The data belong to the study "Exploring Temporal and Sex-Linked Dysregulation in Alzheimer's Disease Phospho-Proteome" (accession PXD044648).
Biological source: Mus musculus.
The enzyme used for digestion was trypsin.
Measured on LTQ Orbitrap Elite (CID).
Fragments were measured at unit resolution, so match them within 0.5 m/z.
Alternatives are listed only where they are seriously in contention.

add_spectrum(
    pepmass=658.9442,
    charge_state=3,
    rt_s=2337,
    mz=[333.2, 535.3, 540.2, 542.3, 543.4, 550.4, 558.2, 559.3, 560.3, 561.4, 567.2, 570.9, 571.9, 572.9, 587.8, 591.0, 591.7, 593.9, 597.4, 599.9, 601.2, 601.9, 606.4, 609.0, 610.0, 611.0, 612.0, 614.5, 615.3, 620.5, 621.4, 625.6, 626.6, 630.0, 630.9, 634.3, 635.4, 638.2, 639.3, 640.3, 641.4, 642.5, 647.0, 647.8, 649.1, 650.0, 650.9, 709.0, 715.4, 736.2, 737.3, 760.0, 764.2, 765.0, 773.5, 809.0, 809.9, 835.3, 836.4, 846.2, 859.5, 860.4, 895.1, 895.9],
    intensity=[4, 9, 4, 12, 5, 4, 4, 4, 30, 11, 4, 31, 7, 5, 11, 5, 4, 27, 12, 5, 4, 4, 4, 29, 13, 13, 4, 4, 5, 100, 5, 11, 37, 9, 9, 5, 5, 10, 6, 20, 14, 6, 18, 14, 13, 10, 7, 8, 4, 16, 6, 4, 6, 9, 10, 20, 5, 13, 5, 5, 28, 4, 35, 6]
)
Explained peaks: 736.2 [y6], 835.3 [y7 +V], 630.9 [y12(2+)], 709.0 [y13(2+) +R], 773.5 [y14(2+) +E], 809.0 [y15(2+) +A], 859.5 [y16(2+) +T], 895.1 [y17(2+) +A], 559.3 [b6], 715.4 [b7 +R], 535.3 [b11(2+)], 570.9 [b12(2+) +A], 620.5 [b13(2+) +V], 567.2 [y5-98], 638.2 [y6-98], 760.0 [y15-98(2+)], 626.6 [p-98(3+)], 836.4 [y7+i]
Rank 1: GEATAERPGEAAVASS[+79.9663]PS[+79.9663]K
Estimated probability: 0.55
Alternative assignments: GEATAERPGEAAVAS[+79.9663]S[+79.9663]PSK, probability 0.35; GEATAERPGEAAVAS[+79.9663]SPS[+79.9663]K, probability 0.10
Positional isomers that this scan does not fully resolve.